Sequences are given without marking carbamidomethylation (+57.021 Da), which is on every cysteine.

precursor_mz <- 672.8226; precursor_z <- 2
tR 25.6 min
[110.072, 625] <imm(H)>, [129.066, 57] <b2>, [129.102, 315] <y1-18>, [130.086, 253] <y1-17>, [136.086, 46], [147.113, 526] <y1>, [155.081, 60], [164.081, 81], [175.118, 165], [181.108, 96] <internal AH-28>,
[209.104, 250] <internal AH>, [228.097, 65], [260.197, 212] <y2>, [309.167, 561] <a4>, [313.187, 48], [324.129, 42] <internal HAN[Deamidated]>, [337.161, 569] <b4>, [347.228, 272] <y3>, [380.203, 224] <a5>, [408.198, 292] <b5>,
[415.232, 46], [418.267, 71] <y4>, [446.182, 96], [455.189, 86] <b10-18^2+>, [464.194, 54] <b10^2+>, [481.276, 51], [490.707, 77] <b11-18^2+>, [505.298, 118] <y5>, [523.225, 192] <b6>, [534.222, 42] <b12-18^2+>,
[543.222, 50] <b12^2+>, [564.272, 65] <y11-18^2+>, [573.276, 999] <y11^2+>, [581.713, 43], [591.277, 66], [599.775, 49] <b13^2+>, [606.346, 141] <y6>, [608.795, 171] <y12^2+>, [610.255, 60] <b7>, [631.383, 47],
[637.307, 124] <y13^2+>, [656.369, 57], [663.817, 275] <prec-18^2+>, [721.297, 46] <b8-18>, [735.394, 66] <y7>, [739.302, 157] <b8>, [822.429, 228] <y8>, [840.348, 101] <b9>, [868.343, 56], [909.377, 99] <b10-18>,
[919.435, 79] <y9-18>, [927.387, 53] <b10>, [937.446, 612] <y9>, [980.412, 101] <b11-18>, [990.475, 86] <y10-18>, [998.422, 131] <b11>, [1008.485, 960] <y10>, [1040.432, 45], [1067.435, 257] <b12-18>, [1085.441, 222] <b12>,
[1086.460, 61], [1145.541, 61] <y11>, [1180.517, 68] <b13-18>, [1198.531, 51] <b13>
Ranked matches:
1. AGAHAN[Deamidated]SETSASLK, 99%
Modifications: deamidation on N6; Molecular formula: C54H89N17O23; Bond coverage: 13 of 13; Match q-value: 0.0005; Protein match: Solute carrier family 23 member 1 (Slc23a1, Q9Z2J0); Protein positions: 536-549; Observed mass: 1343.631 Da

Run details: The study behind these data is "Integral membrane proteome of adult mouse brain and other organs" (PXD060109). The sample under study is from Mus musculus. Recorded for this sample: genotype: wild type; material: kidney; extract: integral membrane fraction (carbonate-extracted); time: adult. Enzyme used for proteolysis: trypsin.